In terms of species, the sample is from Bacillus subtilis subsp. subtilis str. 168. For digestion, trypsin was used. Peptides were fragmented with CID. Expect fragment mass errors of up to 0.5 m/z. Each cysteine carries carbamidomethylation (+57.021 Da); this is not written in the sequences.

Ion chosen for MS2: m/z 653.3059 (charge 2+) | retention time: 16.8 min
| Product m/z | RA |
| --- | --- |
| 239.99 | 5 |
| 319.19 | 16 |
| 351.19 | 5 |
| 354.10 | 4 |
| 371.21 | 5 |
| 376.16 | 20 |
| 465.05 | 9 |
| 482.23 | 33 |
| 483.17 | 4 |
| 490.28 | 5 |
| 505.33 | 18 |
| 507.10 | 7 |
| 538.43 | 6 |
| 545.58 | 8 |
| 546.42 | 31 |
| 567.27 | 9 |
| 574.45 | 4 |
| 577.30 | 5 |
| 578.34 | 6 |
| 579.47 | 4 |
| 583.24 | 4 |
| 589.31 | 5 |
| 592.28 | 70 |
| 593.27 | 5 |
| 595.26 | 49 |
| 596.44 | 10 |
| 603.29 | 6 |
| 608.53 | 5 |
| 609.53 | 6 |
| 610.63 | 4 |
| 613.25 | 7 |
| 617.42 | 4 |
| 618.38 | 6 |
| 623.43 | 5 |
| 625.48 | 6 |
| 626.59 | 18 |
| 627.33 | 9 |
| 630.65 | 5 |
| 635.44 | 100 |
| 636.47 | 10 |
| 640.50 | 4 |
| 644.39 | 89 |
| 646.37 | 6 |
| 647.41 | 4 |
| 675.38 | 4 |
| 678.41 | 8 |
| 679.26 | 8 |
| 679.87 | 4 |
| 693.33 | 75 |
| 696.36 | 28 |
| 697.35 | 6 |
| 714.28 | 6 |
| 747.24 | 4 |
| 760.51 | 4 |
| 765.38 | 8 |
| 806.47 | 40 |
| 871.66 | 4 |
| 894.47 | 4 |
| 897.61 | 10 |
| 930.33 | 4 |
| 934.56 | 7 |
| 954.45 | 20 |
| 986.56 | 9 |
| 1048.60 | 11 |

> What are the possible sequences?
EQNQLTSESNR
Conf.: 99%

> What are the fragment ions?
p-H2O^2+ = 644.39 | y6 = 693.33 | y5 = 592.28 | b5-H2O = 595.26 | y7 = 806.47 | b4-H2O = 482.23 | b6-H2O = 696.36 | y3 = 376.16 | y4 = 505.33 | y9 = 1048.60 | b5-H2O isotope = 596.44 | b5 = 613.25 | y8 = 934.56 | b6 = 714.28 | y5 isotope = 593.27 | b3-H2O = 354.10 | y6-H2O = 675.38 | b8 = 930.33

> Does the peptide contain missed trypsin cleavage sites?
No missed sites.